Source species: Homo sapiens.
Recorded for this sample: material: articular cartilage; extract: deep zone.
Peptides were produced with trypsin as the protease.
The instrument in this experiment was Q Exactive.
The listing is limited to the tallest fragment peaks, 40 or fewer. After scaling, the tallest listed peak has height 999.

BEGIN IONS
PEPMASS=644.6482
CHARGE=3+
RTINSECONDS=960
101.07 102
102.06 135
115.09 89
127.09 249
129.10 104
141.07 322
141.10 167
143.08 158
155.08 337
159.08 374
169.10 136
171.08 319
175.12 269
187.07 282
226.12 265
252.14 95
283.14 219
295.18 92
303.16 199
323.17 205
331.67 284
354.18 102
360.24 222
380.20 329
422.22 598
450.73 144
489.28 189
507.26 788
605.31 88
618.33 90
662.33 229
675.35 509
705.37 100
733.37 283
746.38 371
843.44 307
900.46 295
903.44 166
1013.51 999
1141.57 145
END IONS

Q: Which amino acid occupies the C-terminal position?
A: That is arginine (R).

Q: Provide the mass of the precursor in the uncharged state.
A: Multiplying (m/z − 1.00728) by 3 gives a neutral mass of 1930.923 Da.

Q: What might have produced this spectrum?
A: GEPGPAGPQGAP(+15.99)GPAGEEGKR
Conf.: probable

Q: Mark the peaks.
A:
* 101.07 = imm(Q)
* 102.06 = imm(E)
* 127.09 = int(PG-CO)
* 141.10 = int(PA-CO)
* 143.08 = int(P(+15.99)G-CO)
* 155.08 = int(PG)
* 159.08 = a2
* 169.10 = int(PA)
* 171.08 = int(P(+15.99)G)
* 175.12 = y1
* 187.07 = b2
* 226.12 = int(PQ)
* 252.14 = int(PGP)
* 283.14 = int(GPQ)
* 323.17 = int(PGPA)
* 354.18 = int(AGPQ)
* 360.24 = y3
* 380.20 = int(PGPAG)
* 422.22 = y8^2
* 450.73 = y9^2
* 489.28 = y4
* 507.26 = y10^2
* 618.33 = y5
* 675.35 = y6
* 746.38 = y7
* 843.44 = y8
* 900.46 = y9
* 1013.51 = y10
* 1141.57 = y12

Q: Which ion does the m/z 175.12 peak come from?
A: m/z 175.12 is y1: the last residue (R), charge 1+.

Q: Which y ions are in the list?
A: y1, y3, y4, y5, y6, y7, y8, y9, y10 and y12.

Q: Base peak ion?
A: That's y10 at m/z 1013.51, in other words the last 10 residues (PGPAGEEGKR), charge 1+.